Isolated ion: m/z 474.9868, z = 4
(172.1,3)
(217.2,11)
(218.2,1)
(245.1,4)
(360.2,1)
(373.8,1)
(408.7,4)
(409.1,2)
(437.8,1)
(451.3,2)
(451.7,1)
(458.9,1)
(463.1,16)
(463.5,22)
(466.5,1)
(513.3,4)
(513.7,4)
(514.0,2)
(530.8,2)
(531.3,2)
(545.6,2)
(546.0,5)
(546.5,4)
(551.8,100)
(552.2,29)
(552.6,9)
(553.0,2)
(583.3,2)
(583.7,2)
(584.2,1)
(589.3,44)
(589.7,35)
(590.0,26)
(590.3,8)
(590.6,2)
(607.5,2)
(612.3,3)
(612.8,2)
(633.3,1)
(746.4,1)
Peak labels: 217.2 a2 | 245.1 b2 | 408.7 y10+++ | 451.3 y11+++ | 513.3 y13+++ | 530.8 y9++ | 546.5 b5 | 551.8 y14+++ | 589.3 y15+++ | 612.3 y10++
Potential peptides:
* MIDADKYADKIDELEK (0.99)
Chemical formula: C82H133N19O30S; Calculated mass: 1895.9186 Da; Precursor mass error: -0.3 ppm; Share of listed intensity explained: 49%; From protein: Fructose-6-phosphate phosphoketolase (Blon_1722, B7GSW8); Protein positions: 764-779; Species: Bifidobacterium longum; Precursor neutral mass: 1895.918 Da; Residues whose order the peaks leave open: A4-D5, A8-K16

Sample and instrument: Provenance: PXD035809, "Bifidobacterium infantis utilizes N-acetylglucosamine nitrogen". Species in the dataset: Bifidobacterium longum subsp. infantis and Bifidobacterium longum subsp. infantis ATCC 15697 = JCM 1222 = DSM 20088. The study tests whether Bifidobacterium longum subsp. infantis can use the nitrogen in N-acetylglucosamine (NAG), an amino sugar residue of human milk oligosaccharides, as a nitrogen source. The type strain was grown in modified MRS with complex nitrogen, L-cysteine only, or L-cysteine plus NAG, in triplicate. Some cultures carried 15N-labeled NAG or 15N-labeled L-cysteine so that incorporation into the proteome could be tracked and compared. Recorded for this sample: strain: ATCC 15697 (UMA 272); material: cells; medium: modified MRS with L-cysteine 0.03% only; time: mid-exponential phase. The digestion used trypsin. MS used: Orbitrap Fusion. Low-resolution MS/MS; allow 0.5 m/z on fragment masses.